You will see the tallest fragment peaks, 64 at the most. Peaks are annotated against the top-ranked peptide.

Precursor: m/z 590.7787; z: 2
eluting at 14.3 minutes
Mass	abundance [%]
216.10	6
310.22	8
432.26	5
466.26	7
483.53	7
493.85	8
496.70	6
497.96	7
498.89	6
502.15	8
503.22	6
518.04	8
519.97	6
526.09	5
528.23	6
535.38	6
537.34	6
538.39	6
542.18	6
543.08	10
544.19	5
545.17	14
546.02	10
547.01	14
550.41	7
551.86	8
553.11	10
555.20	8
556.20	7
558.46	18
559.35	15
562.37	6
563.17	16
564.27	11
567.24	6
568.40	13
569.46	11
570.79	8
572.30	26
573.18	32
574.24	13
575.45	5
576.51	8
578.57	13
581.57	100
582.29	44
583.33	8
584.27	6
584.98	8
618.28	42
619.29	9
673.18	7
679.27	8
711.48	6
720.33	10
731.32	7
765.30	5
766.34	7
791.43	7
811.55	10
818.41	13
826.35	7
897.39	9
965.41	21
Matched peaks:
- 618.28: y6
- 818.41: y8
- 965.41: y9
- 216.10: b2
- 563.17: b5
- 545.17: b5-H2O
- 581.57: precursor-H2O²⁺
- 619.29: y6 iso1
First choice: SQM[Oxidation]SLPASSEK [0.99]
Modified residues: oxidation on M3
Elemental formula: C47H81N13O20S
Calculated monoisotopic mass: 1179.5442 Da
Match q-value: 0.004
Order not shown by the fragments: S1-Q2, S4-L5, P6-K11

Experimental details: Conditions of this sample: run type: standard; material: synthetic tryptic peptide pool. Instrument: Orbitrap Fusion ETD (fragmentation by CID). Low-resolution MS/MS; allow 0.5 m/z on fragment masses. Origin: chemical peptide synthesis.